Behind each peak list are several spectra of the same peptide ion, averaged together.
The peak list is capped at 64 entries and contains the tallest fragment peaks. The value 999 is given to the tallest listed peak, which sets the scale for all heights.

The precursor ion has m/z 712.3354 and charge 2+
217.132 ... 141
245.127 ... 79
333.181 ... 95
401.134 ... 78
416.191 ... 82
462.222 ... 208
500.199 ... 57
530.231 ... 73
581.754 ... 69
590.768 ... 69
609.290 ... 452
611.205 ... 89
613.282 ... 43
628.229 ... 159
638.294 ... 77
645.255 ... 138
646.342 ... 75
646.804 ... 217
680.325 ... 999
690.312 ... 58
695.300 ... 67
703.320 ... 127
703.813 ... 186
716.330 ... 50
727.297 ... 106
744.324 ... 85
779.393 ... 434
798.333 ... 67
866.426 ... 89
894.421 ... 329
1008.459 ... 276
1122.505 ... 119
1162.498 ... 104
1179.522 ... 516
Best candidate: MLGNNDVAFESAR
Estimated confidence: almost certain, 99%
Mods: none; Bonds covered: 10 of 12; Residues the ladder does not order: S11-R13
Matched peaks:
- a2, 217.13
- b2, 245.13
- y3, 333.18
- int. GNND, 401.13
- b4, 416.19
- y4, 462.22
- b5, 530.23
- y11-NH3++, 581.75
- y5, 609.29
- b6-NH3, 628.23
- y12-NH3++, 638.29
- b6, 645.26
- y12++, 646.80
- y6, 680.33
- prec-H2O++, 703.32
- prec-NH3++, 703.81
- a7, 716.33
- b7-NH3, 727.30
- b7, 744.32
- y7, 779.39
- b8-NH3, 798.33
- y8, 894.42
- y9, 1008.46
- y10, 1122.51
- y11-NH3, 1162.50
- y11, 1179.52

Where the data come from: Sampled organism(s): Zea mays. Fragmentation mode: CID.